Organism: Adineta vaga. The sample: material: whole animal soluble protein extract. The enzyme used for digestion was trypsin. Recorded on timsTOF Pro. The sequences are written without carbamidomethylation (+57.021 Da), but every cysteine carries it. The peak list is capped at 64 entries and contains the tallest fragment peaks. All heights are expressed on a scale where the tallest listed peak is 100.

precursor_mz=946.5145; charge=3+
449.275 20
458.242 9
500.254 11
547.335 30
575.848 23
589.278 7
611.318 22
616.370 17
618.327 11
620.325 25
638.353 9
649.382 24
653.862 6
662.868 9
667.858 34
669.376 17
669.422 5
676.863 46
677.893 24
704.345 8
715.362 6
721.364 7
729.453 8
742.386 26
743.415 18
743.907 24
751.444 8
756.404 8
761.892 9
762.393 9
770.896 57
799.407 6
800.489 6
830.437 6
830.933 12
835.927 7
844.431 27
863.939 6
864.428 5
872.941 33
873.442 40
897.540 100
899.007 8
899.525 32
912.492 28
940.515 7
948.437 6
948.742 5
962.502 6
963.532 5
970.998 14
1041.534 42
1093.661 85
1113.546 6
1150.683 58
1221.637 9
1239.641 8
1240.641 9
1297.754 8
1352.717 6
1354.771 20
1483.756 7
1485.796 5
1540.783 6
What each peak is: y5 (616.370); y6 +I (729.453); y7 +A (800.489); y8 +P (897.540); y8++ (449.275); y10 +PV (1093.661); y10++ (547.335); y11 +G (1150.683); y11++ (575.848); y12 +F (1297.754); y12++ (649.382); y13 +G (1354.771); y13++ (677.893); y14 +M (1485.796); y14++ (743.415); y17++ +PTI (899.007); y18++ +E (963.532); b6 (669.376); b7 +S (756.404); b9 +GV (912.492); b10 +E (1041.534); b12 +PT (1239.641); b12++ (620.325); b13 +I (1352.717); b13++ (676.863); b14 +M (1483.756); b14++ (742.386); b15 +G (1540.783); b15++ (770.896); b16++ +F (844.431); b17++ +G (872.941); b19++ +PV (970.998); b12-H2O (1221.637); b12-H2O++ (611.318); b13-H2O++ (667.858); b15-H2O++ (761.892); b17-H2O++ (863.939); precursor-H2O+++ (940.515); int(PTIMG) (500.254); int(PAIENL) (638.353); b15-H2O++ isotope (762.393); b17++ isotope (873.442); b12 isotope (1240.641)
Proposed sequence: LVGYHVSGVEPTIMGFGPVPAIENLLK - uncertain, 55%; VVAYHVSGVEPTLMGFGPVPAIENLLK - uncertain, 45%